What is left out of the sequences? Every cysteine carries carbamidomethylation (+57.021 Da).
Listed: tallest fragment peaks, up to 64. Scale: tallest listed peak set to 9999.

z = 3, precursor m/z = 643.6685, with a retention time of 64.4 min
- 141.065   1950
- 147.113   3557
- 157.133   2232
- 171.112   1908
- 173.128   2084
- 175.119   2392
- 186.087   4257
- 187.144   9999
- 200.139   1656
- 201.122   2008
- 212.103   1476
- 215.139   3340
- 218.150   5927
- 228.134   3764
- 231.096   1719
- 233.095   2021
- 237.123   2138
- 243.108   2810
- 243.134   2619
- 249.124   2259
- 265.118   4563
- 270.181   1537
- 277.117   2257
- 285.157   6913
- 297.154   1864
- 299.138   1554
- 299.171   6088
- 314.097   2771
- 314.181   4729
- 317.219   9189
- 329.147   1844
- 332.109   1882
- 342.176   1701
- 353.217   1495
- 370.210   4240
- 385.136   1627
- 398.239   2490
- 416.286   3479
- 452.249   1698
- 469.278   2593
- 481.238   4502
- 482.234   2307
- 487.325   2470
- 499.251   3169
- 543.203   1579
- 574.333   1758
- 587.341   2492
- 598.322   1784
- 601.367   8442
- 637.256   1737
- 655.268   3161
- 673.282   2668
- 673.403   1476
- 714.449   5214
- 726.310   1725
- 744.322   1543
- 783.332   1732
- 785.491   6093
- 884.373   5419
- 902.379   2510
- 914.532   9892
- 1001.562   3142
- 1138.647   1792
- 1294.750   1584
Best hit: AGGGVDDTAGTIEALNAVVAK - high
Formula: C81H137N23O31; Monoisotopic mass: 1927.9851 Da; Precursor error: -0.7 ppm; Share of listed intensity explained: 69%; Source protein: protein disulfide-isomerase (MMYC01_203543, A0A175WBI8); Location: 256-276; Taxon: Madurella mycetomatis; Precursor neutral mass: 1927.984 Da; Specificity: one end was not made by the enzyme
Interpreted peaks:
m/z 187.144: internal TI-CO
m/z 914.532: y9
m/z 317.219: y3
m/z 601.367: y6
m/z 285.157: internal NAV
m/z 785.491: y8
m/z 299.171: internal ALN
m/z 218.150: y2
m/z 884.373: b11-H2O
m/z 714.449: y7
m/z 314.181: a5
m/z 186.087: b3
m/z 370.210: internal ALNA
m/z 228.134: internal LN
m/z 147.113: y1
m/z 416.286: y4
m/z 215.139: internal TI
m/z 655.268: b8-H2O
m/z 243.108: b4
m/z 314.097: internal DDT-H2O
m/z 673.282: b8
m/z 243.134: internal IE
m/z 902.379: b11
m/z 398.239: internal LNAV
m/z 487.325: y5
m/z 201.122: y2-NH3
m/z 171.112: internal AV
m/z 332.109: internal DDT
m/z 329.147: internal GGVD
m/z 783.332: b10-H2O
m/z 726.310: b9-H2O
m/z 342.176: b5
m/z 200.139: y2-H2O
m/z 744.322: b9
m/z 270.181: internal AVV

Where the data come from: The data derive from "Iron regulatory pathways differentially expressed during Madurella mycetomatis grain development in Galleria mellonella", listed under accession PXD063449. Sample from Madurella mycetomatis. Sample details: strain: MM55; material: mycelia; treatment: iron limitation; time: 7 days; medium: iron-deplete yeast nitrogen base with glucose and glutamine, pH 6.5; extract: SDS lysate, FASP tryptic digest. The proteins underwent trypsin digestion. The mass spectrometer used was Q Exactive, with HCD as the fragmentation method.